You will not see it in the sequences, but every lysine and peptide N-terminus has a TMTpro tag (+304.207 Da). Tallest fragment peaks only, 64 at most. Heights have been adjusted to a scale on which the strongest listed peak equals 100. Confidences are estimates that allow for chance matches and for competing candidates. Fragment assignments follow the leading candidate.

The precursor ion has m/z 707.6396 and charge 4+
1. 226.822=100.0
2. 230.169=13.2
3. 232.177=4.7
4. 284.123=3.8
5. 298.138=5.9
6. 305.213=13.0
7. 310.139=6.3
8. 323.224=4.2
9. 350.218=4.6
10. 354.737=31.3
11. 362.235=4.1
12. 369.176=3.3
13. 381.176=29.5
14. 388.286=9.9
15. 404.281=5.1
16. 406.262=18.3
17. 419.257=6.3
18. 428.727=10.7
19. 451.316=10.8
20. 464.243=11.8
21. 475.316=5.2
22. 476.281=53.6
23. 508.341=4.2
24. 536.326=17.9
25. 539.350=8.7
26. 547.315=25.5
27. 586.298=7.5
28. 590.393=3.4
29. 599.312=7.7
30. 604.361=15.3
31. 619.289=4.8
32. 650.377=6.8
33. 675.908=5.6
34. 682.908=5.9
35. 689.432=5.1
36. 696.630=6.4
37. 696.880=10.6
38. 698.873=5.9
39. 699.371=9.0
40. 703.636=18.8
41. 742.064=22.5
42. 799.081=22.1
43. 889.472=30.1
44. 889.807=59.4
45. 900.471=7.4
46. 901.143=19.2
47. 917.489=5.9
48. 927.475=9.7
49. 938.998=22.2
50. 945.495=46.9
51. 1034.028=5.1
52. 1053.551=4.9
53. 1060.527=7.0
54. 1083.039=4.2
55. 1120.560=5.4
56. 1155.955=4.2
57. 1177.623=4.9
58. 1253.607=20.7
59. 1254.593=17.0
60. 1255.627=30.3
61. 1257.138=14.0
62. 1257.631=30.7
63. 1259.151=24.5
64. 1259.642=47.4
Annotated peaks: 476.281 y5 2+, 354.737 y3 2+, 742.064 y16 3+, 938.998 b14 2+, 536.326 b7 2+, 604.361 b3, 305.213 intact tag, 451.316 y1, 599.312 y7 2+, 586.298 y12 3+, 1060.527 b16 2+, 419.257 y4 2+, 682.908 b10 2+, 475.316 b2, 1053.551 y15-NH3 2+, 362.235 b1, 590.393 y2-NH3
Rank 1: GLETPLRPPVHEMDNETRK, firm, 99%
PTMs: only the fixed ones
Molecular formula: C110[13C]14H205N31[15N]4O37S
Theoretical neutral mass: 2826.5307 Da
Precursor mass error: -0.5 ppm
Share of listed intensity explained: 24%
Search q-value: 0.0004
Measured neutral mass: 2826.529 Da

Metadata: The sample was digested using trypsin. Instrument: Orbitrap Fusion Lumos.